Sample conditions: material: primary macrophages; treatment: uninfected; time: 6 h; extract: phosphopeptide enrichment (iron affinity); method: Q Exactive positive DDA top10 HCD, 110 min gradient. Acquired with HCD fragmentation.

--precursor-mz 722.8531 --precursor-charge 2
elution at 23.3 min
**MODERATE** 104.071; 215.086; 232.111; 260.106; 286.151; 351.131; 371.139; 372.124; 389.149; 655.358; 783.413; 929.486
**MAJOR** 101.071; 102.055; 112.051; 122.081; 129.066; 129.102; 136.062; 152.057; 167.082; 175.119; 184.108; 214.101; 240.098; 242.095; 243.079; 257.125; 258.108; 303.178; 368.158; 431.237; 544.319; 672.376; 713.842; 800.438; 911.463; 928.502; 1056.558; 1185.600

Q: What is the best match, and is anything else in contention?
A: QMEQQQQLQQR
Reliability: near certain

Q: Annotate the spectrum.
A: 175.119 (y1) | 303.178 (y2) | 431.237 (y3) | 544.319 (y4) | 672.376 (y5) | 800.438 (y6) | 928.502 (y7) | 1056.558 (y8) | 1185.600 (y9) | 260.106 (b2) | 389.149 (b3) | 286.151 (y2-NH3) | 655.358 (y5-NH3) | 783.413 (y6-NH3) | 911.463 (y7-NH3) | 242.095 (b2-H2O) | 243.079 (b2-NH3) | 371.139 (b3-H2O) | 372.124 (b3-NH3) | 101.071 (a1) | 232.111 (a2) | 713.842 (prec-H2O++) | 240.098 (internal EQ-H2O) | 257.125 (internal QQ) | 258.108 (internal EQ) | 102.055 (imm. E)

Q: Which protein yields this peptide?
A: Mitochondrial import receptor subunit TOM22 homolog (TOMM22, Q9NS69), residues 107 to 117.

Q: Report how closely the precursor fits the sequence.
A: A theoretical m/z of 722.8517 puts the error at +1.9 ppm.

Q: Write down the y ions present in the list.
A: y1, y2, y3, y4, y5, y6, y7, y8 and y9.